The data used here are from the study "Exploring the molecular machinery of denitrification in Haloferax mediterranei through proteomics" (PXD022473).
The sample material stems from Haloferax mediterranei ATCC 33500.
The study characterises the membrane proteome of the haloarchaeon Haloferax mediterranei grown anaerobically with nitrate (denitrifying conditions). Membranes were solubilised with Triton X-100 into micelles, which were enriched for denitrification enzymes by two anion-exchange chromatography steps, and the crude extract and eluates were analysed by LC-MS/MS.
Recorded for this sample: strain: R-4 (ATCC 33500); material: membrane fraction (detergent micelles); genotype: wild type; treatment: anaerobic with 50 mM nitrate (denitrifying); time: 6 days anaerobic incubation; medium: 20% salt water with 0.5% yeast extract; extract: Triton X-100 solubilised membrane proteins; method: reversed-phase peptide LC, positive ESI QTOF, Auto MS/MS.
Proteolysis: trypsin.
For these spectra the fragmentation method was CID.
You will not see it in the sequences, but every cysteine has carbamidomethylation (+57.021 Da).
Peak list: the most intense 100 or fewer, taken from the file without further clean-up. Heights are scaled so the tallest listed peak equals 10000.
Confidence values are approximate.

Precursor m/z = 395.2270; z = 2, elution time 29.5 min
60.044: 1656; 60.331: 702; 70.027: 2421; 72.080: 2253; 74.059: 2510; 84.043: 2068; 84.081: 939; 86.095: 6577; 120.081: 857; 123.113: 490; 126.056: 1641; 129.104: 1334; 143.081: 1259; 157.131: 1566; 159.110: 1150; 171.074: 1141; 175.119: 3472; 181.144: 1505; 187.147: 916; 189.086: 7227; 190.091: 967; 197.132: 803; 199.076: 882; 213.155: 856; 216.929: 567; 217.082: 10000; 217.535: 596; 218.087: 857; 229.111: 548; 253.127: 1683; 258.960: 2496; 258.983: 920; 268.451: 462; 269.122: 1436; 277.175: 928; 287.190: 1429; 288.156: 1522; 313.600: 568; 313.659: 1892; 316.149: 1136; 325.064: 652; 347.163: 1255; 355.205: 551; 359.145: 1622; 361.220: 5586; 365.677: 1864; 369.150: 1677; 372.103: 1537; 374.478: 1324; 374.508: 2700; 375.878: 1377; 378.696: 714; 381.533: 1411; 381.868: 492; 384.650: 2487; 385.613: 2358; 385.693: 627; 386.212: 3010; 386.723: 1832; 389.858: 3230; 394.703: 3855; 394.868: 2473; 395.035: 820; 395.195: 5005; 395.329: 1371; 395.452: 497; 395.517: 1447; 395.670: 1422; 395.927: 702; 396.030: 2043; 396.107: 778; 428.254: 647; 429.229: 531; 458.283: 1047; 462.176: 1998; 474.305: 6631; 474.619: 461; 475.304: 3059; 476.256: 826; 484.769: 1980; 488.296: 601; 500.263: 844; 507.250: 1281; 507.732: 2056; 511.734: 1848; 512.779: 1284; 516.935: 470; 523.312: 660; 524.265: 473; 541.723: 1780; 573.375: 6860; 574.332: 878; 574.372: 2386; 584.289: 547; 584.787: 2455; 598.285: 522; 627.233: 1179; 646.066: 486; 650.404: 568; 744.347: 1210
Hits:
  SEVLSVR (good, 90%)
PTMs: none; Error: +0.3 ppm; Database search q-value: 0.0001; Organism: Haloferax mediterranei; Measured neutral mass: 788.439 Da; Order taken from the database: S1-E2, S5-V6
Annotation:
ion	m/z
a(1)	60.044
imm(V)	72.080
imm(E-H2O)	84.043
imm(L/I)	86.095
y(1)	175.119
a(2)	189.086
a(2) isotope	190.091
b(2)	217.082
b(2) isotope	218.087
y(5) 2+	287.190
a(3)	288.156
b(3)	316.149
y(3)	361.220
y(4)	474.305
y(4) isotope	475.304
y(5)	573.375